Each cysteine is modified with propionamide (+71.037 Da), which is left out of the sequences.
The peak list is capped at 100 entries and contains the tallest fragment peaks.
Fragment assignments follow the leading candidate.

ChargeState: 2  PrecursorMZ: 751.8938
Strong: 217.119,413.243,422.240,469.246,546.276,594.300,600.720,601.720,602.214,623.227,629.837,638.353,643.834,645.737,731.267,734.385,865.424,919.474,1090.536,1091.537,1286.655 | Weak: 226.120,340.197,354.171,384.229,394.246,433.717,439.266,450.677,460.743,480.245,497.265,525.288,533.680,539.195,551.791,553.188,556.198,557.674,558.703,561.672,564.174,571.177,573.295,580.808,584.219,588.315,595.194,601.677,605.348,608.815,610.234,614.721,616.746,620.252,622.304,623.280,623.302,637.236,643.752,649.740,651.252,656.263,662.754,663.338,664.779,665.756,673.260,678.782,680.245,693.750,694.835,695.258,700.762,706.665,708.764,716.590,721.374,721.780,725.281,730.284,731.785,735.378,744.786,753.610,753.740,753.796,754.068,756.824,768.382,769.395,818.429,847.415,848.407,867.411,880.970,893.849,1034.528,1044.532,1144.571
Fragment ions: y2 +PT = 217.119, y4 +PV = 413.243, y6 +PQ = 638.353, y7 +M = 769.395, y10 +PPA = 1034.528, b4 = 340.197, b5 +E = 469.246, b7 +PP = 663.338, b8 +A = 734.385, b9 +M = 865.424, b11 +PQ = 1090.536, b12^2 +P = 594.300, b13 +V = 1286.655, b13^2 = 643.834, y9-18 = 919.474, b3-17 = 226.120, b9-18 = 847.415, b9-17 = 848.407, int(PQPV) = 422.240, int(PPAMPQ) = 622.304, b11 M+1 = 1091.537
ID: GGKPEPPAMPQPVPT
Conf.: 99%
Modified residues: none; Chemical formula: C67H107N17O20S; Monoisotopic mass: 1501.7599 Da; Precursor mass error: +8.7 ppm; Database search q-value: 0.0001; Protein match: Small ribosomal subunit protein uS3 (RPS3, P23396); Residues: 228-242; Observed mass: 1501.773 Da; Stretches of unproven order: G1-P4, P10-Q11, P14-T15

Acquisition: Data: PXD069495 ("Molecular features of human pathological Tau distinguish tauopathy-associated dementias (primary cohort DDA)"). Sample organism: Homo sapiens. Sample details: material: cerebral cortex; clinical group: Alzheimer disease; extract: sarkosyl-insoluble fraction. Digested with trypsin. Data were collected on timsTOF Pro.